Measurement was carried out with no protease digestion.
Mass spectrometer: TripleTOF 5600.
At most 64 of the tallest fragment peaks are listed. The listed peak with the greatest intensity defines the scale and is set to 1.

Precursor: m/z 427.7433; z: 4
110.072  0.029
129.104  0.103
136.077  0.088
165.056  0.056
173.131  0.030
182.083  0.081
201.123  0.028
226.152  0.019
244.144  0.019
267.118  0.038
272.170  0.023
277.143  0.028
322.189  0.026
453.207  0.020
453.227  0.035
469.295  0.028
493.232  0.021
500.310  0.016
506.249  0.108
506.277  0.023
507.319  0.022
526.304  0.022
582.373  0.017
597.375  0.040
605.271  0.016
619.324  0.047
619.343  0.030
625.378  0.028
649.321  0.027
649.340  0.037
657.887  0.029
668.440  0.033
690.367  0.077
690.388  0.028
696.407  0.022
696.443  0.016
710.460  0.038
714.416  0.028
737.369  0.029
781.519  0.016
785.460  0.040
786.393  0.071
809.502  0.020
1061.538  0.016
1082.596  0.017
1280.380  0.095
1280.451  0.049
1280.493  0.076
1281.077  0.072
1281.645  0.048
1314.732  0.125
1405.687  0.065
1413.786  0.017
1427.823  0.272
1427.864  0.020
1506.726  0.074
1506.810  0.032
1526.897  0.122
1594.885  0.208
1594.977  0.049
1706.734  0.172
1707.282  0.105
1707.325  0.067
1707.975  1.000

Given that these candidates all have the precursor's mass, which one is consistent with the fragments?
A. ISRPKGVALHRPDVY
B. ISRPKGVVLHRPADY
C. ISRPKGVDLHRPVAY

Choose A, ISRPKGVALHRPDVY.

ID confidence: 99%
Peaks accounted for: [(1707.975, "precursor"), (1427.823, "b13"), (1594.885, "y14"), (1526.897, "b14"), (506.249, "int HRPD"), (136.077, "immonium Y"), (182.083, "y1"), (786.393, "y6"), (619.343, "y11-NH3 2+"), (173.131, "a2"), (110.072, "immonium H"), (714.416, "b13 2+"), (201.123, "b2"), (469.295, "int SRPK"), (322.189, "int ALH"), (493.232, "y4"), (809.502, "b8"), (582.373, "b5")]